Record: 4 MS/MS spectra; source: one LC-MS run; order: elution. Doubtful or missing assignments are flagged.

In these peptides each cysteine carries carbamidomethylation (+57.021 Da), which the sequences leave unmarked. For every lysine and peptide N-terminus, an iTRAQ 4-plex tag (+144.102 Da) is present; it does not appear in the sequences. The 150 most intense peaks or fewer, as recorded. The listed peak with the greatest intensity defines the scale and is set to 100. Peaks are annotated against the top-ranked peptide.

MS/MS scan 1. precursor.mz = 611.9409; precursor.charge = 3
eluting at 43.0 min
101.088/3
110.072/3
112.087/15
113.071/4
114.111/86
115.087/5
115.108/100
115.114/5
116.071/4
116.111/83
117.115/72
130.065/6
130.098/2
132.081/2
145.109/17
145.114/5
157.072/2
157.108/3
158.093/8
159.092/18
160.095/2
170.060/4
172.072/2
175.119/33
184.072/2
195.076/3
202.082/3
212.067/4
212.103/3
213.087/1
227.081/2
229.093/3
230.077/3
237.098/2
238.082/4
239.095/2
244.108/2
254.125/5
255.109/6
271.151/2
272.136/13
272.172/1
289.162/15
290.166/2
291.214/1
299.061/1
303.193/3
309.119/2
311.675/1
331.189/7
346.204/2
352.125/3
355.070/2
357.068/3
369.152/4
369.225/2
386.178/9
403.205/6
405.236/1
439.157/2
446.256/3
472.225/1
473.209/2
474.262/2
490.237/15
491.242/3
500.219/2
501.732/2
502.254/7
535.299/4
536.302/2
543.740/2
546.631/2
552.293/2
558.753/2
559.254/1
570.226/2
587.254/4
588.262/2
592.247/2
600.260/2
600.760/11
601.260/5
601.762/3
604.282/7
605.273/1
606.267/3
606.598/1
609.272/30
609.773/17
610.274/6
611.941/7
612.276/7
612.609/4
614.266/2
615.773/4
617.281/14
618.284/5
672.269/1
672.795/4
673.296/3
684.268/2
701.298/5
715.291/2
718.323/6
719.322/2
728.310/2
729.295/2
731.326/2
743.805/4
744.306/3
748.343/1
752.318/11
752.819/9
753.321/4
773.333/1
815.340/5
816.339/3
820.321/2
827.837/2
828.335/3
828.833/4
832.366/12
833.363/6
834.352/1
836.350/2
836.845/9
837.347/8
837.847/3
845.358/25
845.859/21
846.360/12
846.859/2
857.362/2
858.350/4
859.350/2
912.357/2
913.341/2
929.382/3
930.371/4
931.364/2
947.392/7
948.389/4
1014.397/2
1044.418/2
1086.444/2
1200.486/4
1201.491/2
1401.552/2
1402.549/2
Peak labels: 175.119 [y1 +R], 289.162 [y2 +N], 403.205 [y3 +N], 490.237 [y4 +S], 604.282 [y5 +N], 718.323 [y6 +N], 832.366 [y7 +N], 947.392 [y8 +D], 609.272 [y10^2 +NR], 752.318 [y13^2 +GNN(+0.98)], 331.189 [b1 +W], 502.254 [b3 +GN], 617.281 [b4 +N(+0.98)], 731.326 [b5 +N], 501.732 [b7^2 +RD], 558.753 [b8^2 +N], 615.773 [b9^2 +N], 672.795 [b10^2 +N], 773.333 [b12^2 +SN], 157.108 [y1-H2O], 158.093 [y1-NH3], 271.151 [y2-H2O], 272.136 [y2-NH3], 386.178 [y3-NH3], 472.225 [y4-H2O], 473.209 [y4-NH3], 587.254 [y5-NH3], 701.298 [y6-NH3], 815.340 [y7-NH3], 929.382 [y8-H2O], 930.371 [y8-NH3], 543.740 [y9-NH3^2], 600.760 [y10-NH3^2], 715.291 [y12-NH3^2], 743.805 [y13-NH3^2], 600.260 [b4-NH3], 303.193 [a1], 474.262 [a3], 606.267 [precursor-NH3^3], 611.941 [precursor^3], 172.072 [GN internal], 184.072 [NS-H2O internal], 202.082 [NS internal], 229.093 [NN internal], 230.077 [NN(+0.98) internal], 500.219 [NN(+0.98)NR internal], 112.087 [immonium R-NH3], 159.092 [immonium W], 145.109 [intact tag], 114.111 [reporter ion], 115.108 [reporter ion], 115.114 [reporter ion], 116.111 [reporter ion], 117.115 [reporter ion], 160.095 [immonium W isotope], 290.166 [y2 isotope], 491.242 [y4 isotope], 559.254 [b8^2 isotope], 588.262 [y5-NH3 isotope], 601.260 [y10-NH3^2 isotope], 601.762 [y10-NH3^2 2nd isotope], 606.598 [precursor-NH3^3 isotope], 609.773 [y10^2 isotope], 610.274 [y10^2 2nd isotope], 612.276 [precursor^3 isotope], 612.609 [precursor^3 2nd isotope], 618.284 [b4 isotope], 673.296 [b10^2 isotope], 719.322 [y6 isotope], 744.306 [y13-NH3^2 isotope], 752.819 [y13^2 isotope], 753.321 [y13^2 2nd isotope], 816.339 [y7-NH3 isotope], 833.363 [y7 isotope], 948.389 [y8 isotope]
Proposed peptides:
#1 WGNN(+0.98)NRDNNNSNNR, very strong, 99%
Modified residues: deamidation on N4
Theoretical neutral mass: 1832.8020 Da
Precursor mass error: -0.6 ppm
Bonds covered: 12 of 13
Taxon: Mus musculus
Measured neutral mass: 1832.801 Da

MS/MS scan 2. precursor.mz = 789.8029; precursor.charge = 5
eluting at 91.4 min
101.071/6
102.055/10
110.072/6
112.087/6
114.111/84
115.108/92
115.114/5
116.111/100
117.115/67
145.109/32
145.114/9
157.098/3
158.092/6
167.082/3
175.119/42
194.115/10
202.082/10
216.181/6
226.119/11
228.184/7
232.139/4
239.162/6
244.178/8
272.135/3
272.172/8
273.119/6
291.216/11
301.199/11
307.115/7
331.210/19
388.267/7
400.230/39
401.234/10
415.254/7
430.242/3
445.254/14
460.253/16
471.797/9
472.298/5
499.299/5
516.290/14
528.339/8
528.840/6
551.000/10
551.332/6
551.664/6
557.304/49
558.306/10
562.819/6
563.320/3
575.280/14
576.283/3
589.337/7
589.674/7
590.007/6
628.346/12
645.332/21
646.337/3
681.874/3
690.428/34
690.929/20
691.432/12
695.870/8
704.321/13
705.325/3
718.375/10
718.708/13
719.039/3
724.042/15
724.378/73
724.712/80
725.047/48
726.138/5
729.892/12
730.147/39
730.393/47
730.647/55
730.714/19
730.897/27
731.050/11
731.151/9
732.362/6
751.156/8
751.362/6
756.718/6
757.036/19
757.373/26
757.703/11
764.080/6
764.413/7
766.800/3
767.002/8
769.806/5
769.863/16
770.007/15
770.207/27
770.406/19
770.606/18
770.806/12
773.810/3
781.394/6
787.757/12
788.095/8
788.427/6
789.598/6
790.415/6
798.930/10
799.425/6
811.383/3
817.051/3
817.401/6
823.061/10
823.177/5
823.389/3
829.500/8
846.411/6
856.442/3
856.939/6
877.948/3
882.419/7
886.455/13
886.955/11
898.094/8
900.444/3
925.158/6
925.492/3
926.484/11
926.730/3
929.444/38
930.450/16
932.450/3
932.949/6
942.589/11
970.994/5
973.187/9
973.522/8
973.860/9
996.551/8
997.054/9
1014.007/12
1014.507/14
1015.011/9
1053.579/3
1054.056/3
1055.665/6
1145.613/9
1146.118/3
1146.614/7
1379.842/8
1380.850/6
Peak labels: 175.119 [y1 +R], 460.253 [y4 +EGV], 557.304 [y5 +P], 829.500 [y6 +K], 415.254 [y6^2], 942.589 [y7 +L], 471.797 [y7^2], 1055.665 [y8 +L], 528.339 [y8^2], 1379.842 [y11 +PQV], 690.428 [y11^2], 551.000 [y13^3 +RD], 589.337 [y14^3 +D], 996.551 [y16^2 +PE], 1053.579 [y17^2 +N], 1145.613 [y19^2 +PS], 764.080 [y19^3], 973.187 [y23^3], 244.178 [b1 +V], 331.210 [b2 +S], 445.254 [b3 +N], 516.290 [b4 +A], 645.332 [b5 +E], 732.362 [b6 +S], 846.411 [b7 +N], 158.092 [y1-NH3], 929.444 [b8-H3PO4], 216.181 [a1], 770.007 [precursor-H3PO4^5], 789.598 [precursor^5], 273.119 [SNA internal], 499.299 [PKE internal], 628.346 [PKEE internal], 101.071 [immonium Q], 102.055 [immonium E], 112.087 [immonium R-NH3], 145.109 [intact tag], 114.111 [reporter ion], 115.108 [reporter ion], 115.114 [reporter ion], 116.111 [reporter ion], 117.115 [reporter ion], 472.298 [y7^2 isotope], 528.840 [y8^2 isotope], 551.332 [y13^3 isotope], 551.664 [y13^3 2nd isotope], 558.306 [y5 isotope], 589.674 [y14^3 isotope], 590.007 [y14^3 2nd isotope], 646.337 [b5 isotope], 690.929 [y11^2 isotope], 691.432 [y11^2 2nd isotope], 764.413 [y19^3 isotope], 770.207 [precursor-H3PO4^5 isotope], 770.406 [precursor-H3PO4^5 2nd isotope], 770.606 [precursor-H3PO4^5 3rd isotope], 930.450 [b8-H3PO4 isotope], 973.522 [y23^3 isotope], 973.860 [y23^3 2nd isotope], 997.054 [y16^2 isotope], 1146.118 [y19^2 isotope], 1146.614 [y19^2 2nd isotope], 1380.850 [y11 isotope]
Proposed peptides:
#1 VSNAESNT(+79.97)PKEEPSNPEDRDPQVLLKPEGVR at M+1, strong, 95%
Modified residues: phosphorylation on T8
Theoretical neutral mass: 3942.9690 Da
Bonds covered: 20 of 30
Taxon: Mus musculus
Measured neutral mass: 3943.978 Da (M+1 peak)

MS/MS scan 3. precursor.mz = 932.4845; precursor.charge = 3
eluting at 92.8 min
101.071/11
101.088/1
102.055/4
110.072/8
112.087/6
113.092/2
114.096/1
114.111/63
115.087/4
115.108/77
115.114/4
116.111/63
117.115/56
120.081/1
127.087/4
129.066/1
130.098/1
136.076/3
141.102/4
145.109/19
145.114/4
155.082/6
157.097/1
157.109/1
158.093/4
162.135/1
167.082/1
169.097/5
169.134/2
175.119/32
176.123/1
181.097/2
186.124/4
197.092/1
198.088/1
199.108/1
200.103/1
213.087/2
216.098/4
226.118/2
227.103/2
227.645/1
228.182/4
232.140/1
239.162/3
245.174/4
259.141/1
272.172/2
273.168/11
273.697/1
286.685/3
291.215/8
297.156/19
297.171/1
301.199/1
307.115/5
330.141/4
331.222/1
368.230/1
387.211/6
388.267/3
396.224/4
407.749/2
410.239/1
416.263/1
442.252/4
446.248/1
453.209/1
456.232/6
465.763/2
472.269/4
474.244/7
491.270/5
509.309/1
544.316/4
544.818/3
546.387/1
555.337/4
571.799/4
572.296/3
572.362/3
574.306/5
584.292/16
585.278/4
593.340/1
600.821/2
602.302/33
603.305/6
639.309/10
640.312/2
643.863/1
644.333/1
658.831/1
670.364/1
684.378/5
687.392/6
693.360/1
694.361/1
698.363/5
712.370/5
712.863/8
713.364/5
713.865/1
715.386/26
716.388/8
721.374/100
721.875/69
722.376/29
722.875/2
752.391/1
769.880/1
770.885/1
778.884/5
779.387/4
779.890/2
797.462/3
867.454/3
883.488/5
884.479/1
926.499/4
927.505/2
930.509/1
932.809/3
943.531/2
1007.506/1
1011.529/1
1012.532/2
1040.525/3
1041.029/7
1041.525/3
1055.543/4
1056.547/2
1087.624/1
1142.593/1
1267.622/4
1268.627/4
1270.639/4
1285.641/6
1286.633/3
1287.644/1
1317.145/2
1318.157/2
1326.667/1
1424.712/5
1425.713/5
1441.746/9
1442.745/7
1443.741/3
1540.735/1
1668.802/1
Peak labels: 175.119 [y1 +R], 331.222 [y2 +R], 572.362 [y4 +IQ], 286.685 [y4^2], 407.749 [y6^2 +LE], 943.531 [y7 +E], 472.269 [y7^2], 600.821 [y9^2 +QE], 644.333 [y10^2 +S], 1441.746 [y12 +GP], 721.374 [y12^2], 778.884 [y13^2 +N(+0.98)], 1040.525 [y18^2], 273.168 [b1 +Q], 387.211 [b2 +N], 474.244 [b3 +S], 602.302 [b4 +Q], 715.386 [b5 +L], 1011.529 [b8 +PAQ], 157.109 [y1-H2O], 158.093 [y1-NH3], 442.252 [y3-NH3], 555.337 [y4-NH3], 684.378 [y5-NH3], 797.462 [y6-NH3], 926.499 [y7-NH3], 1055.543 [y8-NH3], 1270.639 [y10-NH3], 1424.712 [y12-NH3], 712.370 [y12-H2O^2], 712.863 [y12-NH3^2], 769.880 [y13-H2O^2], 456.232 [b3-H2O], 584.292 [b4-H2O], 585.278 [b4-NH3], 698.363 [b5-NH3], 245.174 [a1], 446.248 [a3], 574.306 [a4], 687.392 [a5], 127.087 [GP-CO internal], 141.102 [PA-CO internal], 155.082 [GP internal], 169.097 [PA internal], 198.088 [SQ-H2O internal], 200.103 [AQ internal], 216.098 [SQ internal], 297.156 [PAQ internal], 330.141 [NSQ internal], 396.224 [PAQV internal], 410.239 [QLPA internal], 639.309 [PAQVQN(+0.98) internal], 101.071 [immonium Q], 102.055 [immonium E], 112.087 [immonium R-NH3], 145.109 [intact tag], 114.111 [reporter ion], 115.108 [reporter ion], 115.114 [reporter ion], 116.111 [reporter ion], 117.115 [reporter ion], 176.123 [y1 isotope], 603.305 [b4 isotope], 640.312 [PAQVQN(+0.98) internal isotope], 713.364 [y12-NH3^2 isotope], 713.865 [y12-NH3^2 2nd isotope], 716.388 [b5 isotope], 721.875 [y12^2 isotope], 722.376 [y12^2 2nd isotope], 722.875 [y12^2 3rd isotope], 779.387 [y13^2 isotope], 779.890 [y13^2 2nd isotope], 927.505 [y7-NH3 isotope], 1012.532 [b8 isotope], 1041.029 [y18^2 isotope], 1041.525 [y18^2 2nd isotope], 1056.547 [y8-NH3 isotope], 1425.713 [y12-NH3 isotope], 1442.745 [y12 isotope], 1443.741 [y12 2nd isotope]
Proposed peptides:
#1 QNSQLPAQVQN(+0.98)GPSQEELEIQRR at M+1, strong, 90%
Modified residues: deamidation on N11
Theoretical neutral mass: 2793.4127 Da
Bonds covered: 15 of 22
Taxon: Mus musculus
Measured neutral mass: 2794.432 Da (M+1 peak)

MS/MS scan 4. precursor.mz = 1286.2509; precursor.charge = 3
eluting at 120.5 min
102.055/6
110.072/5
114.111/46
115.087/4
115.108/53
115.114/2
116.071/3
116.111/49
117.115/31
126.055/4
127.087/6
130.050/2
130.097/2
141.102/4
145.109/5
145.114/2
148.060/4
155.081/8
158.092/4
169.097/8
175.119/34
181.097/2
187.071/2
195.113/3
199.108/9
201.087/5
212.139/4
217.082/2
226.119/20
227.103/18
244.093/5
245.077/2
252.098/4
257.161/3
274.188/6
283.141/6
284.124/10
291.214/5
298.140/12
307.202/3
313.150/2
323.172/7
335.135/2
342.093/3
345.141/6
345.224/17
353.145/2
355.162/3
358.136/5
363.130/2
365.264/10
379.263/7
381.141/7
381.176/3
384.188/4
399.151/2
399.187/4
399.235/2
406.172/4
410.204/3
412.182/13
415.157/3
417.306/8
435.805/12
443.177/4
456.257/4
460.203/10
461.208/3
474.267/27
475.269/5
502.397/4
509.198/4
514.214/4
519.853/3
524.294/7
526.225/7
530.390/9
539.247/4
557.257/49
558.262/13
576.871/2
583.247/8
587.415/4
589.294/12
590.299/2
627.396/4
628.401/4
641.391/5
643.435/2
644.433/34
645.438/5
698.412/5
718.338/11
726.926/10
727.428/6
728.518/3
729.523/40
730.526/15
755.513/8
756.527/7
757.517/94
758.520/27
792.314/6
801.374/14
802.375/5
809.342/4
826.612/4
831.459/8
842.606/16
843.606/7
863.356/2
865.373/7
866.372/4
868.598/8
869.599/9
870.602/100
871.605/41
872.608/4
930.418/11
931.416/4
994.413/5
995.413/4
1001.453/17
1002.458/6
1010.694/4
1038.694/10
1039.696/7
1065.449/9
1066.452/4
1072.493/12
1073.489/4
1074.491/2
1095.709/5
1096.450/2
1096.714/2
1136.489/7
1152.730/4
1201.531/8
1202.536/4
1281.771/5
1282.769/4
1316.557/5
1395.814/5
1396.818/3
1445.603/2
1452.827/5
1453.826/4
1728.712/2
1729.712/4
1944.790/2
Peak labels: 175.119 [y1 +R], 274.188 [y2 +V], 345.224 [y3 +A], 474.267 [y4 +E], 589.294 [y5 +D], 718.338 [y6 +E], 865.373 [y7 +M(+15.99)], 994.413 [y8 +E], 1065.449 [y9 +A], 1136.489 [y10 +A], 417.306 [b1 +K], 530.390 [b2 +L], 587.415 [b3 +G], 644.433 [b4 +G], 757.517 [b5 +L], 379.263 [b5^2], 870.602 [b6 +L], 435.805 [b6^2], 1038.694 [b8 +PA], 519.853 [b8^2], 1095.709 [b9 +G], 1152.730 [b10 +G], 576.871 [b10^2], 1281.771 [b11 +E], 641.391 [b11^2], 1395.814 [b12 +N], 698.412 [b12^2], 726.926 [b13^2 +G], 158.092 [y1-NH3], 257.161 [y2-NH3], 456.257 [y4-H2O], 801.374 [y7-CH4SO], 930.418 [y8-CH4SO], 1001.453 [y9-CH4SO], 1072.493 [y10-CH4SO], 1201.531 [y11-CH4SO], 1316.557 [y12-CH4SO], 1445.603 [y13-CH4SO], 831.459 [b15-NH3^2], 502.397 [a2], 729.523 [a5], 842.606 [a6], 1010.694 [a8], 127.087 [GP-CO internal], 141.102 [PA-CO internal], 155.081 [GP internal], 169.097 [PA internal], 187.071 [GE internal], 199.108 [PE-CO internal], 201.087 [EA internal], 217.082 [TD internal], 226.119 [PAG internal], 227.103 [PE internal], 244.093 [EN internal], 245.077 [DE internal], 283.141 [PAGG internal], 284.124 [GPE internal], 298.140 [PEA internal], 355.162 [GPEA internal], 358.136 [GGEN internal], 399.187 [PEAT internal], 412.182 [PAGGE internal], 514.214 [PEATD internal], 526.225 [PAGGEN internal], 102.055 [immonium E], 145.109 [intact tag], 114.111 [reporter ion], 115.108 [reporter ion], 115.114 [reporter ion], 116.111 [reporter ion], 117.115 [reporter ion], 475.269 [y4 isotope], 590.299 [y5 isotope], 645.438 [b4 isotope], 727.428 [b13^2 isotope], 730.526 [a5 isotope], 758.520 [b5 isotope], 802.375 [y7-CH4SO isotope], 843.606 [a6 isotope], 866.372 [y7 isotope], 871.605 [b6 isotope], 872.608 [b6 2nd isotope], 931.416 [y8-CH4SO isotope], 995.413 [y8 isotope], 1002.458 [y9-CH4SO isotope], 1039.696 [b8 isotope], 1066.452 [y9 isotope], 1073.489 [y10-CH4SO isotope], 1074.491 [y10-CH4SO 2nd isotope], 1096.714 [b9 isotope], 1202.536 [y11-CH4SO isotope], 1282.769 [b11 isotope], 1396.818 [b12 isotope]
Proposed peptides:
#1 KLGGLLPAGGENGPEATDVS(+79.97)DEDEAAEM(+15.99)EDEAVR at M+1, weak, 50%
#2 KLGGLLPAGGENGPEAT(+79.97)DVSDEDEAAEM(+15.99)EDEAVR at M+1, weak, 45%
Taxon: Mus musculus
Measured neutral mass: 3855.731 Da (M+1 peak)

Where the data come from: This sample is of Mus musculus origin. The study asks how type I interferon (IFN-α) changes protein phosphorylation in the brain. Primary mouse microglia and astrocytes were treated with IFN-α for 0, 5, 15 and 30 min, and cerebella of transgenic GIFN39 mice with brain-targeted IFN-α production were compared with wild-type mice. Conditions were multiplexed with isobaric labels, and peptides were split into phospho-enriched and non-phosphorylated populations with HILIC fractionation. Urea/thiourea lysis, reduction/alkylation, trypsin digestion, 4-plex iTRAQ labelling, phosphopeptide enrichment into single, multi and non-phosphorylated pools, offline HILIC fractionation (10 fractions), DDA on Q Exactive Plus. Recorded for this sample: material: primary astrocytes; extract: singly phosphorylated peptides; fraction: 2. Proteins were proteolysed with trypsin.